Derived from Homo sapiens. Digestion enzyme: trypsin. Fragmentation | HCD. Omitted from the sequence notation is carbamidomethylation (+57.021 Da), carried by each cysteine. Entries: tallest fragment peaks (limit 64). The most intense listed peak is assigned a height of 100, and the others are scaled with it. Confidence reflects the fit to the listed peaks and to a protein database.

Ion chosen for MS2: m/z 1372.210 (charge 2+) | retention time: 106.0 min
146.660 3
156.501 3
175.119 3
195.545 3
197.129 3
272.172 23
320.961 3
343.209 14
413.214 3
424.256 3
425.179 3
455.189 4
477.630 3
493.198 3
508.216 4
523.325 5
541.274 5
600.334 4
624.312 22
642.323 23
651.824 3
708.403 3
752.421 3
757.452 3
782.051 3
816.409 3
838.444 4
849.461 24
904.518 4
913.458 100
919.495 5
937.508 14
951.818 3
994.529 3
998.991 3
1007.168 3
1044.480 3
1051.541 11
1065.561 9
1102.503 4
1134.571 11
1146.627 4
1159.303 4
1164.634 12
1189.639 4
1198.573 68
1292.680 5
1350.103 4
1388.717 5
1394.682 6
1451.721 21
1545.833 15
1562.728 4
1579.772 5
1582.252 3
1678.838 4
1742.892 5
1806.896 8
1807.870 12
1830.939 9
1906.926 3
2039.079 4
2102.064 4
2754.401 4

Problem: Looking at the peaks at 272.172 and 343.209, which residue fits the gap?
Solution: gap=71.037; residue=alanine (A); residue mass=71.037

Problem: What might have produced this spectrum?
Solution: AVQGGGATPVVGAVQGPVPGMPPM[+15.9949]TQAPR
ID confidence: 0.99
Could also be: none

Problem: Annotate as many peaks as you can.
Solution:
y1	175.119
y2	272.172
y3	343.209
y7	816.409
y8	913.458
y9	1044.480
y11	1198.573
y13	1394.682
y14	1451.721
y15	1579.772
y16	1678.838
y18	1806.896
y21	2102.064
y21++	1051.541
b5	413.214
b7	541.274
b8	642.323
b10	838.444
b11	937.508
b12	994.529
b13	1065.561
b14	1164.634
b15	1292.680
b18	1545.833
b21	1830.939
y8-CH4SO	849.461
y11-CH4SO	1134.571
y15-NH3	1562.728
y18-CH4SO	1742.892
b8-H2O	624.312
b11-H2O	919.495
b14-H2O	1146.627
internal PV	197.129
internal PVVGA	424.256
internal PVVGAV	523.325

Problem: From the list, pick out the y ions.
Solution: y1, y2, y3, y7, y8, y9, y11, y13, y14, y15, y16, y18 and y21.

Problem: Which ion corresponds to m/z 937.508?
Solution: What appears at m/z 937.508 is b11, namely the first 11 residues (AVQGGGATPVV), charge 1+.

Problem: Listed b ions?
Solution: b5, b7, b8, b10, b11, b12, b13, b14, b15, b18 and b21.

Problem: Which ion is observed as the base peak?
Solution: m/z 913.458 is identified as y8, representing the last 8 residues (PPMTQAPR), charge 1+.